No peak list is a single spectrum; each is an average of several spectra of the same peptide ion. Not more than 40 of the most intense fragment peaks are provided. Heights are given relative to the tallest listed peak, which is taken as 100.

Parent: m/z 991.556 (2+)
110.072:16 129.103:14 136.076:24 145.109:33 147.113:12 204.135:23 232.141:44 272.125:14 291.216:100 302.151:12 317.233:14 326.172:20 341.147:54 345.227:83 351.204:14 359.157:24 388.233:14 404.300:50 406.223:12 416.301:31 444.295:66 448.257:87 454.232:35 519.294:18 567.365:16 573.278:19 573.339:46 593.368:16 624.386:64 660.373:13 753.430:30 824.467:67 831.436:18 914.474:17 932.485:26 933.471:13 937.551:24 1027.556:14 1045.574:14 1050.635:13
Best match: (itraq4)-SLVESGNTLIAEGYLK(itraq4)
Confidence: 99%
Explained intensity: 66%
Annotation: 291.22: y1, 404.30: y2, 567.37: y3, 624.39: y4, 753.43: y5, 824.47: y6, 937.55: y7, 1050.64: y8, 232.14: b1, 345.23: b2, 444.30: b3, 573.34: b4, 660.37: b5, 831.44: b7, 932.49: b8, 1045.57: b9, 914.47: b8-H2O, 1027.56: b9-H2O, 317.23: a2, 416.30: a3, 136.08: Imm-Y, 145.11: intact tag

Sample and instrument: The origin of the sample is Plasmodium falciparum. Spectra were acquired by HCD fragmentation.